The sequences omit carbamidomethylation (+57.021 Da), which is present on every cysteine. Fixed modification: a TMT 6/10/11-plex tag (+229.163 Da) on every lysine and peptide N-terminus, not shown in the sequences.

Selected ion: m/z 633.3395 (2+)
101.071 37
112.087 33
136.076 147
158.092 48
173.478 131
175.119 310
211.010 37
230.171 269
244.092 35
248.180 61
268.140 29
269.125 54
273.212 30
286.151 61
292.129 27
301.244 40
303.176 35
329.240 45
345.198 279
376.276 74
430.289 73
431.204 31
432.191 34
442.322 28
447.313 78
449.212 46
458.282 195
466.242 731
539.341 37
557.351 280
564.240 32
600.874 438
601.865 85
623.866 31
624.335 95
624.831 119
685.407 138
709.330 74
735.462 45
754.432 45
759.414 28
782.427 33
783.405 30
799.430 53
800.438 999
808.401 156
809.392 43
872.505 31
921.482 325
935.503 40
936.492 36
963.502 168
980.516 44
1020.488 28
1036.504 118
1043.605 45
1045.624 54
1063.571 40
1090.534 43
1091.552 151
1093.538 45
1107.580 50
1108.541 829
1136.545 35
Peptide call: DIVQDYQR
Assignment confidence: 99%
Could also be: none in contention
Precursor error: +2.4 ppm; Explained intensity: 64%; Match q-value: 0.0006; From protein: Mitochondrial NADH:ubiquinone oxidoreductase 19 kDa subunit (CHLRE_02g100200v5, Q6QAY1); Protein positions: 134-141; Neutral mass: 1264.664 Da
Peak annotations: 101.071 -> immonium Q | 112.087 -> immonium R-NH3 | 136.076 -> immonium Y | 158.092 -> y1-NH3 | 175.119 -> y1 | 230.171 -> intact tag | 244.092 -> internal-QD | 286.151 -> y2-NH3 | 292.129 -> internal-YQ | 303.176 -> y2 | 345.198 -> b1 | 430.289 -> a2 | 449.212 -> y3-NH3 | 458.282 -> b2 | 466.242 -> y3 | 539.341 -> b3-H2O | 557.351 -> b3 | 564.240 -> y4-NH3 | 624.335 -> p-H2O^2+ | 624.831 -> p-NH3^2+ | 685.407 -> b4 | 709.330 -> y5 | 782.427 -> b5-H2O | 783.405 -> b5-NH3 | 800.438 -> b5 | 808.401 -> y6 | 921.482 -> y7 | 935.503 -> a6 | 963.502 -> b6 | 1063.571 -> a7 | 1091.552 -> b7

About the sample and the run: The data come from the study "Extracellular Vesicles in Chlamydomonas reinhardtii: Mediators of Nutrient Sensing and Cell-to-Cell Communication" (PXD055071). The analysed material came from Chlamydomonas reinhardtii. Conditions of this sample: material: extracellular vesicles from culture medium. Proteins were digested with trypsin. These are HCD spectra acquired on Orbitrap Fusion.